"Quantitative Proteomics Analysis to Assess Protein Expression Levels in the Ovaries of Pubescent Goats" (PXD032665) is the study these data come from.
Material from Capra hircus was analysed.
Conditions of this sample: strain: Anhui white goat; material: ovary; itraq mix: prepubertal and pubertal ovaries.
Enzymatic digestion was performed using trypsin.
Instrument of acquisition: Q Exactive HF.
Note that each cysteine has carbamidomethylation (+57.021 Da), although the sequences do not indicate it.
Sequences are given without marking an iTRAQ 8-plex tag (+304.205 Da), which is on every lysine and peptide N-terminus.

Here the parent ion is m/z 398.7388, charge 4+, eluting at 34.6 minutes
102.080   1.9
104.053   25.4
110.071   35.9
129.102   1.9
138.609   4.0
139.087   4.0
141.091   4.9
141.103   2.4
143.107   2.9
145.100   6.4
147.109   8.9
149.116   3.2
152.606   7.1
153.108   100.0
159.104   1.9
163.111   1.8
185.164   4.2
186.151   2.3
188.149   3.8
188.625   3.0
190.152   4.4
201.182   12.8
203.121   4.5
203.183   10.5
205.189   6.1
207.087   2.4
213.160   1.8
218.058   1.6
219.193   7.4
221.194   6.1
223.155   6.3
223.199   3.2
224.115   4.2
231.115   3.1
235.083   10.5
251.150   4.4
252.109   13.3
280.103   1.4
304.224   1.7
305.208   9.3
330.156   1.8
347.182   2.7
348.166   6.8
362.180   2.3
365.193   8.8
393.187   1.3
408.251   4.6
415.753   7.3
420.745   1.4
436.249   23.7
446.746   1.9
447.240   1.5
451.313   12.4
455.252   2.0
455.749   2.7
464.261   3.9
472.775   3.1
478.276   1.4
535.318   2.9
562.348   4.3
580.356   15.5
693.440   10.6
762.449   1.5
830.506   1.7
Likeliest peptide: MVINHLEK
Conf.: 0.99
Other candidates: n/a
Modified residues: only the fixed ones
Monoisotopic mass: 1590.9377 Da
Source protein: T-complex protein 1 subunit theta (CCT8, A0A452F2N4)
Residues the ladder does not order: none
Ion assignments: imm M at 104.053, imm H at 110.071, intact tag at 305.208, int. INH at 365.193, a1 at 408.251, y4^2 at 415.753, b1 at 436.249, y1 at 451.313, y5-17^2 at 464.261, y5^2 at 472.775, int. INHL at 478.276, b2 at 535.318, y2-18 at 562.348, y2 at 580.356, y3 at 693.440, b4 at 762.449, y4 at 830.506